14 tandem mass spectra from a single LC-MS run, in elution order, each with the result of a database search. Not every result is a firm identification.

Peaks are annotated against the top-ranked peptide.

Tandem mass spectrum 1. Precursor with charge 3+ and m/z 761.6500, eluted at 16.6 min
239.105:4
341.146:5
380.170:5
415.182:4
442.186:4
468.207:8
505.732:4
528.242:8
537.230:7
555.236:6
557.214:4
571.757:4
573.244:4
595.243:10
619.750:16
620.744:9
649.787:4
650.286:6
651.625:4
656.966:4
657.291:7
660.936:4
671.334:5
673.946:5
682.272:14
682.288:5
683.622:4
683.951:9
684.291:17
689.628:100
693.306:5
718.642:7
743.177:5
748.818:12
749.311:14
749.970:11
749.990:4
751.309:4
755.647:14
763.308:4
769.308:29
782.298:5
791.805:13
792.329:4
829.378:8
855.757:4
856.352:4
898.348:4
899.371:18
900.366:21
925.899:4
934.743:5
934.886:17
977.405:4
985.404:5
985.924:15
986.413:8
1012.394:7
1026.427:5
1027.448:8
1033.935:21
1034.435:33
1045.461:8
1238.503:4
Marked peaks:
y6	769.308
y7 +E	898.348
y18^2	1033.935
y18^3	689.628
b4	442.186
b8	856.352
b9 +E	985.404
y6-H3PO4	671.334
parent-H2O^3	755.647
y18^2+i	1034.435
Putative peptide: SEPQSPTEELSEAETES(+79.97)KPQ, 65%; else SEPQSPTEELSEAET(+79.97)ESKPQ, 20%
Source protein: Sorting nexin-19 (SNX19, Q92543)

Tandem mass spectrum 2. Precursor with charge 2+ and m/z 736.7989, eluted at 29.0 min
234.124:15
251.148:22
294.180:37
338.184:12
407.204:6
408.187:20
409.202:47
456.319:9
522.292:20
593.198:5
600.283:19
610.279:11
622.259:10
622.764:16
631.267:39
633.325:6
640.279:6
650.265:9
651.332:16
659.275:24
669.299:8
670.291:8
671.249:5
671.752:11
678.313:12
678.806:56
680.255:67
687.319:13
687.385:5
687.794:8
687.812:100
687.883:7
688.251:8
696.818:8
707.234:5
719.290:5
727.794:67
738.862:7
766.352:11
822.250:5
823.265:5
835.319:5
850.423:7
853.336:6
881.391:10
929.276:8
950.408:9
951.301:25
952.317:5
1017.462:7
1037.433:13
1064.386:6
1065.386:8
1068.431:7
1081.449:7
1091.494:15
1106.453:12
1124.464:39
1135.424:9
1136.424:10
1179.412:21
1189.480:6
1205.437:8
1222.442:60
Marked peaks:
y2 +FK	294.180
y3 +D	409.202
y4 +I	522.292
y5 +E	651.332
y6 +D	766.352
y7 +D	881.391
y9 +SS(+79.97)	1135.424
y10 +S	1222.442
y11^2 +H	680.255
b2 +IH	251.148
b3 +S	338.184
b6 +SS(+79.97)D	707.234
b7 +D	822.250
b8 +E	951.301
b9 +I	1064.386
b10 +D	1179.412
y5-H2O	633.325
y8-H3PO4	950.408
y9-H3PO4	1037.433
y10-H3PO4	1124.464
y10-NH3	1205.437
y11-H3PO4^2	631.267
y11-H2O^2	671.249
y11-NH3^2	671.752
b4-H2O	407.204
b8-H3PO4	853.336
b10-H3PO4	1081.449
parent-H3PO4^2	687.812
parent-H2O^2	727.794
b9+i	1065.386
y9+i	1136.424
Putative peptide: IHSSS(+79.97)DDEIDFK, 55%; else IHSS(+79.97)SDDEIDFK, 45%
Source protein: Serine/threonine-protein phosphatase 6 regulatory subunit 3 (PPP6R3, Q5H9R7)

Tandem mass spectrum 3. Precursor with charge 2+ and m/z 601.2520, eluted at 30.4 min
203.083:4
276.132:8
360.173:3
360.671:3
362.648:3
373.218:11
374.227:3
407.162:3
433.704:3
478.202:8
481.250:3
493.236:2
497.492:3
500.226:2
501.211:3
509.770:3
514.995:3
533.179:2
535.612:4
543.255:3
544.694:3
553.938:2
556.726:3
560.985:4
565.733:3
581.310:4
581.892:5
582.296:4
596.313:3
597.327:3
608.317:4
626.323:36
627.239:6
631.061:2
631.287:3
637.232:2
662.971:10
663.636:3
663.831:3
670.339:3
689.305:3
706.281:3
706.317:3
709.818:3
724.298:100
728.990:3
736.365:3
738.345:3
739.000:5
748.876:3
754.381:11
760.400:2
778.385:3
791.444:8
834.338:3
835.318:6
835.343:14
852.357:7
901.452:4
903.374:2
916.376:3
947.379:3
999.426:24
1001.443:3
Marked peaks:
y3 +PTR	373.218
y5 +SS(+79.97)	627.239
y6 +P	724.298
y6^2	362.648
y7 +Q	852.357
y8 +F	999.426
y8^2	500.226
y9^2 +M	565.733
b2 +AM	203.083
b4 +FQ	478.202
y6-H3PO4	626.323
y6-H2O	706.281
y7-H3PO4	754.381
y7-H2O	834.338
y7-NH3	835.343
y8-H3PO4	901.452
y9-H2O^2	556.726
int(FQ)	276.132
Putative peptide: AMFQPSS(+79.97)PTR, 85%; else AMFQPS(+79.97)SPTR, 15%
Elemental formula: C48H77N14O18PS; Precursor error: -8.7 ppm; Source protein: General transcription factor 3C polypeptide 2 (GTF3C2, Q8WUA4)

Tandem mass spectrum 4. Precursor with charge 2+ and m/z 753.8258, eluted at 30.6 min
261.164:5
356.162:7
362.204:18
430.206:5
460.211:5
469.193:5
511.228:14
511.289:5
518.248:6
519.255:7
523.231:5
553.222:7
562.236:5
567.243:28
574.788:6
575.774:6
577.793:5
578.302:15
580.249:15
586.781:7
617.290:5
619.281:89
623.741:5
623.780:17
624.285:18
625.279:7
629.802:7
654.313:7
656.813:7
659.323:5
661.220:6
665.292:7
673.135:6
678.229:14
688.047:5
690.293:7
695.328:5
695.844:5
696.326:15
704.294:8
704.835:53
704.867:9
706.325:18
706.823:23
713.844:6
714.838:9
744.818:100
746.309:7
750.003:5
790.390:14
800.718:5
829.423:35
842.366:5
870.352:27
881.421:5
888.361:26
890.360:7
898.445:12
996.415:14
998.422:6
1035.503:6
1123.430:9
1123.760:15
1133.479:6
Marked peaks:
y4	362.204
y6 +PC(+57.02)	619.281
y8 +PL	829.423
y9 +S(+79.97)	996.415
y10 +H	1133.479
y10^2	567.243
y11^2 +L	623.780
b4	511.228
b5 +S(+79.97)	678.229
b7 +PL	888.361
b10^2 +PC(+57.02)T	623.741
y9-H3PO4	898.445
y10-H3PO4	1035.503
y10-H3PO4^2	518.248
y11-H3PO4^2	574.788
b3-H2O	356.162
b5-H3PO4	580.249
b7-H3PO4	790.390
b7-H2O	870.352
parent-H3PO4^2	704.835
parent-H2O^2	744.818
y11^2+i	624.285
Putative peptide: EMLHS(+79.97)PLPC(+57.02)TGGK, 99%
Elemental formula: C60H100N17O22PS2; Precursor error: -2.5 ppm; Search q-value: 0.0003; Source protein: NAD(+) hydrolase SARM1 (SARM1, Q6SZW1)

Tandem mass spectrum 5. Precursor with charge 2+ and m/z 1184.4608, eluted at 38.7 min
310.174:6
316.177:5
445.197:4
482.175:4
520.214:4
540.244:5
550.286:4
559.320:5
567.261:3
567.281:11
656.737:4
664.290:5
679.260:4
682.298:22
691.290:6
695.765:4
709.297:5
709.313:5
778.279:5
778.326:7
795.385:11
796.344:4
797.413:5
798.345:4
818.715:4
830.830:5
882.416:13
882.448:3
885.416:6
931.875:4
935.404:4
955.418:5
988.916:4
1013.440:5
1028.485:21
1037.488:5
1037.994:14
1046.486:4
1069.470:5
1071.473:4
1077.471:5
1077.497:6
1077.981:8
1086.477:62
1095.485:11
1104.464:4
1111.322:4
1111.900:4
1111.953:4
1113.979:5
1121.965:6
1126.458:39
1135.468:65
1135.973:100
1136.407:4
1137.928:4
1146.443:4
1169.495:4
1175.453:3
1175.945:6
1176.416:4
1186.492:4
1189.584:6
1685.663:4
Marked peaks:
y2 +YK	310.174
y4 +EQ	567.281
y5 +D	682.298
y6 +L	795.385
y7 +S	882.416
b4	482.175
b6 +NI	709.297
b7 +S	796.344
y5-H2O	664.290
b6-H2O	691.290
b7-H2O	778.326
parent-H3PO4^2	1135.468
parent-H2O^2	1175.453
parent-NH3^2	1175.945
parent-H3PO4^2+i	1135.973
Putative peptide: RTGS(+79.97)NISGAS(+79.97)S(+79.97)DISLDEQYK, 25%; else RTGS(+79.97)NIS(+79.97)GASS(+79.97)DISLDEQYK, 20%; else RTGS(+79.97)NIS(+79.97)GAS(+79.97)SDISLDEQYK, 15%; else RT(+79.97)GSNISGAS(+79.97)S(+79.97)DISLDEQYK, 10%

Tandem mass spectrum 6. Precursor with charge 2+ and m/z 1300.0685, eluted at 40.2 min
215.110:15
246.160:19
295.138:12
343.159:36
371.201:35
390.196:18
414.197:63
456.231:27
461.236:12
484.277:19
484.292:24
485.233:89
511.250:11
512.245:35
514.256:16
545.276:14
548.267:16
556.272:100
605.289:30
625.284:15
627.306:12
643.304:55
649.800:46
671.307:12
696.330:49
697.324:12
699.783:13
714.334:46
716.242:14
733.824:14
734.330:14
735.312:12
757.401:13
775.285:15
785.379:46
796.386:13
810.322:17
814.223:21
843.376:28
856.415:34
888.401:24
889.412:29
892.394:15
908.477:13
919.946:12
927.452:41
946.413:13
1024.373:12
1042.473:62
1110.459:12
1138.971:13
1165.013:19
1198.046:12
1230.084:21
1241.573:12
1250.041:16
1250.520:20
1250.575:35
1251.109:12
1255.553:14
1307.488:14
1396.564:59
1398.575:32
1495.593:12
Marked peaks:
y4	390.196
y5 +A	461.236
y6 +S	548.267
y7 +G	605.289
y8 +E	734.330
y10 +PG	888.401
y12 +PG	1042.473
y17	1495.593
y15-H3PO4	1255.553
b9-H2O	714.334
b12-H2O	927.452
parent-H3PO4^2	1250.575
y10+i	889.412
Putative peptide: MAASAAAASAAAASAASGS(+79.97)PGPGEGSAGGEK at M+1, 65%; else MAASAAAASAAAASAAS(+79.97)GSPGPGEGSAGGEK at M+1, 20%
Source protein: Transcription intermediary factor 1-beta (TRIM28, Q13263)

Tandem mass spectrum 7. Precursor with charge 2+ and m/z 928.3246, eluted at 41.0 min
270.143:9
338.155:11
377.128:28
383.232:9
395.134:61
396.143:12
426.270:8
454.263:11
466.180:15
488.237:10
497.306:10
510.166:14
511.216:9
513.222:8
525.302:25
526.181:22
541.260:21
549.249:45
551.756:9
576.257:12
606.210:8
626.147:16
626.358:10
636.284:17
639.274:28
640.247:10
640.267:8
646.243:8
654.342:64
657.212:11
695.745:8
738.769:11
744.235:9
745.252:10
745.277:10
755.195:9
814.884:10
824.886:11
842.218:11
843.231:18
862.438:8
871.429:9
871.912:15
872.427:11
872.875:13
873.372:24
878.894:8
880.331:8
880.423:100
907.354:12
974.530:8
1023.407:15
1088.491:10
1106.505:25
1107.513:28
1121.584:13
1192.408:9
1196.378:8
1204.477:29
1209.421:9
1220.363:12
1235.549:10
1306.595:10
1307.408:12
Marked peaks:
y6	549.249
y7 +S	636.284
b3 +C(+57.02)SF	395.134
b4 +A	466.180
b10	1220.363
b11 +S	1307.408
b3-H2O	377.128
b11-H3PO4	1209.421
Putative peptide: C(+57.02)SFAPMS(+79.97)DDESPTSSSA, 80%

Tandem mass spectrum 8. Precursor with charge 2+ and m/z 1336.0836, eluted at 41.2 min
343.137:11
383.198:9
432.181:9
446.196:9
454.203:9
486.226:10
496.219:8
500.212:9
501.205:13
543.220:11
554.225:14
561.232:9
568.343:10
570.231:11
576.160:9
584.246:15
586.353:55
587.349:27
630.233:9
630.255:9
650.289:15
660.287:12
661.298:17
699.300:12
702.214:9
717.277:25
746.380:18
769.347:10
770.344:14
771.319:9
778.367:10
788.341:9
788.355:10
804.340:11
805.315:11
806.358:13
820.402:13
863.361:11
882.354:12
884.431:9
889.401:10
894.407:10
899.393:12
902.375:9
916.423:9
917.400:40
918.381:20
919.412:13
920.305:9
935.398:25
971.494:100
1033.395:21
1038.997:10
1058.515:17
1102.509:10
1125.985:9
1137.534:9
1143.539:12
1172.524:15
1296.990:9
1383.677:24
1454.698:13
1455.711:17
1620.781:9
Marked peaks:
y6	586.353
y7 +C(+57.02)	746.380
y10 +PGA	971.494
y11 +S	1058.515
y16	1383.677
y17 +A	1454.698
y20^2 +EPS	884.431
b10	1033.395
y6-H2O	568.343
y19-H2O	1620.781
y26-H2O^2	1143.539
b9-H3PO4	806.358
b10-H3PO4	935.398
y17+i	1455.711
Putative peptide: S(+79.97)ISSSSFGAEPSAPGGGGSPGAC(+57.02)PALGTK, 50%; else SISSS(+79.97)SFGAEPSAPGGGGSPGAC(+57.02)PALGTK, 10%; else SISSSS(+79.97)FGAEPSAPGGGGSPGAC(+57.02)PALGTK, 10%; else SISS(+79.97)SSFGAEPSAPGGGGSPGAC(+57.02)PALGTK, 10%

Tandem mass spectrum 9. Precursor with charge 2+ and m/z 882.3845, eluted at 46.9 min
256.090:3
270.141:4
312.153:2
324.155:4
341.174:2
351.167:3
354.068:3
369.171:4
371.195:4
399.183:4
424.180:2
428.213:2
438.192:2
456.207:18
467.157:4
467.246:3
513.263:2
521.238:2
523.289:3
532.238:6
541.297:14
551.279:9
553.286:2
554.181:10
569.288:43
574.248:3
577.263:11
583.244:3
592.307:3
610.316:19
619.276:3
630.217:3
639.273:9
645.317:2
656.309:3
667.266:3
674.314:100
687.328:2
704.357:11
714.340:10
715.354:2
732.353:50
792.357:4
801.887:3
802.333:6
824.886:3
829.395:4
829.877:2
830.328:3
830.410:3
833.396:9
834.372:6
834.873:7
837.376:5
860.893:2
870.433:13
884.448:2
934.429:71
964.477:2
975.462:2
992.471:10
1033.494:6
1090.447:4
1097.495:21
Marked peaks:
y3 +M(+15.99)GK	351.167
y5 +PE	577.263
y6 +P	674.314
y7 +Y	837.376
y8 +P	934.429
y9 +Y	1097.495
b5	554.181
b6 +L	667.266
b7 +Y	830.328
b9 +PY	1090.447
y5-CH4SO	513.263
y6-CH4SO	610.316
y6-H2O	656.309
y8-CH4SO	870.433
y9-CH4SO	1033.494
b3-H3PO4	270.141
b4-H3PO4	399.183
b5-H3PO4	456.207
b6-H3PO4	569.288
b7-H3PO4	732.353
b9-H3PO4	992.471
a6	639.273
a7	802.333
parent-H3PO4^2	833.396
int(PPE)	324.155
int(YPYP)	521.238
Putative peptide: S(+79.97)LSEGLYPYPPEM(+15.99)GK, 60%; else SLS(+79.97)EGLYPYPPEM(+15.99)GK, 40%
Source protein: Tensin-2 (TNS2, Q63HR2)

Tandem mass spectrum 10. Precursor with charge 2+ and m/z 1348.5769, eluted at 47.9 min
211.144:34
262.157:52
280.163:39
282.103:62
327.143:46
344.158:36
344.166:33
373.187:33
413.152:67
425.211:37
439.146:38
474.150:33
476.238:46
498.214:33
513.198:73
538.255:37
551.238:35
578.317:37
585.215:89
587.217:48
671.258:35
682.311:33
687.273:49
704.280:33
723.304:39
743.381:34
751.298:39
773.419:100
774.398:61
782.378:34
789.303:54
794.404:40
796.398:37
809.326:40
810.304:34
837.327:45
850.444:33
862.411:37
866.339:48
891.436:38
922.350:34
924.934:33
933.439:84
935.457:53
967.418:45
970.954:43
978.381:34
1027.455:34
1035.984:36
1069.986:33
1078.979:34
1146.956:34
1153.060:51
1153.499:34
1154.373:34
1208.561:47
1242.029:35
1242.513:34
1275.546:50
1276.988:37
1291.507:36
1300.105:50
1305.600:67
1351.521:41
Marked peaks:
y4	476.238
y7 +PSL	773.419
y8 +C(+57.02)	933.439
y11 +SST	1208.561
y12 +P	1305.600
y23^2	1242.029
b8	837.327
b3-H2O	282.103
b6-H2O	585.215
a8	809.326
Putative peptide: DPSESSFSSATLT(+79.97)PSSTC(+57.02)PSLVDSR at M+1, 15%; else DPSESSFSSAT(+79.97)LTPSSTC(+57.02)PSLVDSR at M+1, 10%; else DPSESS(+79.97)FSSATLTPSSTC(+57.02)PSLVDSR at M+1, 10%; else DPS(+79.97)ESSFSSATLTPSSTC(+57.02)PSLVDSR at M+1, 10%

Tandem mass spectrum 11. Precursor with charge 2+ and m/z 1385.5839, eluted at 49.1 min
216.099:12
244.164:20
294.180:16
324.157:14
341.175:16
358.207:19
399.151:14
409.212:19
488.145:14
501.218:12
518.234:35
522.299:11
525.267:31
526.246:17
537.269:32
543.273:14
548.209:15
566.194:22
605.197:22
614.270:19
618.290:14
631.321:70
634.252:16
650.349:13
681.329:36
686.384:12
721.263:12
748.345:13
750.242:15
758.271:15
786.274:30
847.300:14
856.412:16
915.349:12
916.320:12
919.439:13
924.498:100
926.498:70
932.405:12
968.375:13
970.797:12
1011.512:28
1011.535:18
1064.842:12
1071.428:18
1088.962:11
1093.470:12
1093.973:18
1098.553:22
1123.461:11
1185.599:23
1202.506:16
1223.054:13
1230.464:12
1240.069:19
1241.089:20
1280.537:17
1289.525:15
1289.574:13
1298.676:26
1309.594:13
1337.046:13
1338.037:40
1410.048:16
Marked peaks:
y2 +PK	244.164
y3 +N	358.207
y4 +C(+57.02)	518.234
y5 +L	631.321
y8 +PPV	924.498
y9 +S	1011.535
y10 +S	1098.553
y11 +S	1185.599
y12 +L	1298.676
y17^2	919.439
b6	566.194
b8 +GY	786.274
y4-NH3	501.218
y24-H2O^2	1289.574
b7-H2O	605.197
int(PPV)	294.180
Putative peptide: SSC(+57.02)GSSGYFSSS(+79.97)PTLSSSPPVLC(+57.02)NPK, 55%; else SSC(+57.02)GSSGYFSS(+79.97)SPTLSSSPPVLC(+57.02)NPK, 15%; else SSC(+57.02)GSSGYFS(+79.97)SSPTLSSSPPVLC(+57.02)NPK, 10%; else SSC(+57.02)GSSGYFSSSPT(+79.97)LSSSPPVLC(+57.02)NPK, 10%
Source protein: DEP domain-containing mTOR-interacting protein (DEPTOR, Q8TB45)

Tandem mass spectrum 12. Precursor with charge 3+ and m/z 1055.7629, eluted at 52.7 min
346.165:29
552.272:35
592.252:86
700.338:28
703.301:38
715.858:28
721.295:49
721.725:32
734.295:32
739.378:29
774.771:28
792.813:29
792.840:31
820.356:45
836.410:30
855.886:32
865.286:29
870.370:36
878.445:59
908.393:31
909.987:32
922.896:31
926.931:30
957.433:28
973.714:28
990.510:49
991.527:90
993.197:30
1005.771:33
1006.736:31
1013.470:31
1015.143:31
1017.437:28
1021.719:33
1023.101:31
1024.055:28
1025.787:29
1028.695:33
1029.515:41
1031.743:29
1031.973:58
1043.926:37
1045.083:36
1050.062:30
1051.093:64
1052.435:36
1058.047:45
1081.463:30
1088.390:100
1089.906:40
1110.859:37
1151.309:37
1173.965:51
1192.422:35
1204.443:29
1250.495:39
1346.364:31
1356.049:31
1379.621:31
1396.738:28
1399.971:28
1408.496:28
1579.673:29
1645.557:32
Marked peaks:
y5	592.252
y6 +E	721.295
y7 +V	820.356
y18^2	1088.390
b9	990.510
parent-H3PO4^3	1023.101
Putative peptide: NMGNHLPLLPAES(+79.97)EEEDEMEVEDQDSK, 60%

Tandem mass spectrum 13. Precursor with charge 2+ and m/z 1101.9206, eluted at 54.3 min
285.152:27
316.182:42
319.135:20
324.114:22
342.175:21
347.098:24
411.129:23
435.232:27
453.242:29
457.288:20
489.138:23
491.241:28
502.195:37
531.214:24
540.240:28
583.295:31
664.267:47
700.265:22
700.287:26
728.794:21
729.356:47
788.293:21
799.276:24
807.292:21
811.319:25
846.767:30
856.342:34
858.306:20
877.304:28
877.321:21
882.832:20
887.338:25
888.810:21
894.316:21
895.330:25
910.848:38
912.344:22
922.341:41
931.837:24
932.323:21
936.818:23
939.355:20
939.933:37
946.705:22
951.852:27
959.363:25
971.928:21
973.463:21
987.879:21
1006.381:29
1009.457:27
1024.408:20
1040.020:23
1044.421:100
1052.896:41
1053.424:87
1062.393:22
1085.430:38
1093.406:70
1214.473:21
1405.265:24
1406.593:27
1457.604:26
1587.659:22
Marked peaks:
y3 +SPL	316.182
y4 +H	453.242
y6 +FE	729.356
b3 +GLN	285.152
b4 +G	342.175
b5 +C(+57.02)	502.195
y4-H2O	435.232
y15-H2O^2	922.341
y16-H3PO4^2	910.848
y18-H3PO4^2	1024.408
b7-H3PO4	700.265
b8-H2O	877.304
b9-H3PO4	912.344
b16-H3PO4^2	895.330
parent-NH3^2	1093.406
int(GC(+57.02)E)	347.098
Putative peptide: GLNGC(+57.02)ES(+79.97)PDADDYFEHSPL, 90%
Elemental formula: C90H128N23O38PS; Precursor error: +0.8 ppm; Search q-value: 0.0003; Source protein: Isoform MEFA of Myocyte-specific enhancer factor 2A (MEF2A, Q02078-2)

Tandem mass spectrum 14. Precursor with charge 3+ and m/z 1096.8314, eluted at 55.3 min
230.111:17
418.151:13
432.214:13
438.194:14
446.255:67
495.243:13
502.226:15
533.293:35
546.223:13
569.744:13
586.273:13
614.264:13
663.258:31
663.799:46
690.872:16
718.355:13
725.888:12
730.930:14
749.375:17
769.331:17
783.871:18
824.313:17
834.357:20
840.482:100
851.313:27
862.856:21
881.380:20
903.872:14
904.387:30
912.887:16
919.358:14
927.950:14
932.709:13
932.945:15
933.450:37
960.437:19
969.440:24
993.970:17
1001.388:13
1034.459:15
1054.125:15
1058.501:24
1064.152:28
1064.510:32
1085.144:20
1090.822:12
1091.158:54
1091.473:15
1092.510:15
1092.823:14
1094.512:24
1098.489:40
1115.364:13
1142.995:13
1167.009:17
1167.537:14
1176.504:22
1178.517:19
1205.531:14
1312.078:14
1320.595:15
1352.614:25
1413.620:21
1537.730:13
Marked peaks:
y4	446.255
y5 +S	533.293
y8 +PPL	840.482
y10 +SS(+79.97)	1094.512
y17^2	932.945
b6	851.313
b8 +PS(+79.97)	1115.364
b10^2 +PL	663.258
b12^2 +VL	769.331
b15^2 +EGT	912.887
b16^2 +I	969.440
y9-H2O^2	495.243
y11-NH3	1205.531
b10-H3PO4^2	614.264
b11-H3PO4^2	663.799
b15-H2O^2	903.872
b15-NH3^2	904.387
b16-H2O^2	960.437
b19-H3PO4^2	1092.510
b24-NH3^2	1413.620
parent-H3PO4^3	1064.152
parent-H2O^3	1090.822
parent-NH3^3	1091.158
Putative peptide: C(+57.02)QQPRT(+79.97)PS(+79.97)PLVLEGTIEQSS(+79.97)PPLSPTTK, 70%; else C(+57.02)QQPRT(+79.97)PS(+79.97)PLVLEGTIEQS(+79.97)SPPLSPTTK, 15%
Source protein: Lymphocyte-specific protein 1 (LSP1, P33241)

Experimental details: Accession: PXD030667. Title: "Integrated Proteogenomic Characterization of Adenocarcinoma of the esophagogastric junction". Organism(s): Homo sapiens. Proteins were proteolysed with trypsin. Instrument of acquisition: autoflex.